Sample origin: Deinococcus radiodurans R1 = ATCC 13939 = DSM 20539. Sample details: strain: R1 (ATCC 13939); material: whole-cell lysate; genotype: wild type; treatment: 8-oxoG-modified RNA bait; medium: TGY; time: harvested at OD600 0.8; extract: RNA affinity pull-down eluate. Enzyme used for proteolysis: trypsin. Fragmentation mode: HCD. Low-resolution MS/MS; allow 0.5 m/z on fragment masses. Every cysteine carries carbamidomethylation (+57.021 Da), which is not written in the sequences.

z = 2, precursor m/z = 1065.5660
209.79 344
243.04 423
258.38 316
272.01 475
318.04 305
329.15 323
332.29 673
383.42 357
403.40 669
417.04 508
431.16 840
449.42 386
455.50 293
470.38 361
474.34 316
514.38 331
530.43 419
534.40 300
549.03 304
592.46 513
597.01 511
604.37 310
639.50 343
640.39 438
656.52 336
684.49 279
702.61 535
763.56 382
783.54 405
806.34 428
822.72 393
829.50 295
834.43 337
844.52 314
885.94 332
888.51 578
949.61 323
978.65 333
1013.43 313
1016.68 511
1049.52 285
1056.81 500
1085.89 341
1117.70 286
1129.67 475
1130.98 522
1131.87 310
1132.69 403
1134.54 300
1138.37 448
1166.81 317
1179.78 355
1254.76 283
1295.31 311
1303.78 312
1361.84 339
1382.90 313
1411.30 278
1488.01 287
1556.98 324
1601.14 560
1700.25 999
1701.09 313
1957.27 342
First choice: LM[+15.9949]AVVLDDQIQSVATINQR, 99%
Chemical formula: C90H156N26O31S
Error: +1.1 ppm
Explained intensity: 27%
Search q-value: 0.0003
From protein: Multifunctional fusion protein (secD, Q9RTE3)
Protein positions: 229-247
Organism: Deinococcus radiodurans
Neutral mass: 2129.117 Da
Fragment ions: 332.29 [b3], 431.16 [b4], 530.43 [y4 or b5], 684.49 [y6-18], 702.61 [y6], 888.51 [y8], 1016.68 [y9], 1056.81 [precursor-18^2+], 1129.67 [y10], 1488.01 [y13], 1601.14 [y14 or b15], 1700.25 [y15], 1701.09 [y15 isotope]